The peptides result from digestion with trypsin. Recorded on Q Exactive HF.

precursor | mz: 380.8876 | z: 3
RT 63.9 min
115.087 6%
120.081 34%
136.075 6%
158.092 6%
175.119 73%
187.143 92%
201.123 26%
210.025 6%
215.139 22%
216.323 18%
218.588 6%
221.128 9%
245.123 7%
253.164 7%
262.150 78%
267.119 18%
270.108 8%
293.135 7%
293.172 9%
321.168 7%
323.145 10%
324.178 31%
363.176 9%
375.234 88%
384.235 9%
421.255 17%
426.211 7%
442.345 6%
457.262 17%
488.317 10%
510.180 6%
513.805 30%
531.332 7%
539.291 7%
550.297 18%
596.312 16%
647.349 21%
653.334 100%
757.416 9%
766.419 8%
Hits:
- GGLRPGDILSR, 99%
Modified residues: none
Chemical formula: C48H85N17O15
Monoisotopic mass: 1139.6411 Da
Precursor mass error: -0.1 ppm
Backbone bonds with an ion: 7 of 10
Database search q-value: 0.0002
Residues the ladder does not order: P5-D7
Fragment matches: 175.119 y1, 262.150 y2, 375.234 y3, 488.317 y4, 757.416 y7, 457.262 y8++, 513.805 y9++, 384.235 b4, 653.334 b7, 766.419 b8, 158.092 y1-NH3, 245.123 y2-NH3, 293.172 y5-H2O++, 201.123 internal LS, 270.108 internal PGD, 426.211 internal RPGD